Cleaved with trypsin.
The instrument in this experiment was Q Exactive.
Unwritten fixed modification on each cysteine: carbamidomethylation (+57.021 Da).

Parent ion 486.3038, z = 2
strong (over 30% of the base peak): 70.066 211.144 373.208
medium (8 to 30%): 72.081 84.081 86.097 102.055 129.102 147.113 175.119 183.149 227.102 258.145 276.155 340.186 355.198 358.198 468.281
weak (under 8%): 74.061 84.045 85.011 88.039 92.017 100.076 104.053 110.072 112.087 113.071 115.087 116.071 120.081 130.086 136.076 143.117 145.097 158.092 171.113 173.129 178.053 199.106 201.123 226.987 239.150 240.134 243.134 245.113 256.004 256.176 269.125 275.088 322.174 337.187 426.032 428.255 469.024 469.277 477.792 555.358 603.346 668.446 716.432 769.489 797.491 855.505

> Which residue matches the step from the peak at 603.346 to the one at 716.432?
The difference is 113.086, which corresponds to leucine or isoleucine (L/I), residue mass 113.084.

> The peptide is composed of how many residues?
Length: 8 residues.

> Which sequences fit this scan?
- VRLSVLER - very high, 99%

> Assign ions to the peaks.
imm. V	72.081
imm. E-18	84.045
imm. L/I	86.097
imm. E	102.055
imm. R-17	112.087
y1-17	158.092
y1	175.119
b2-17	239.150
b2	256.176
y7-17^2	428.255
p-17^2	477.792
b5	555.358
y5	603.346
b6	668.446
y6	716.432
a7	769.489
b7	797.491
y7-17	855.505

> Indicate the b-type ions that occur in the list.
b2, b5, b6 and b7.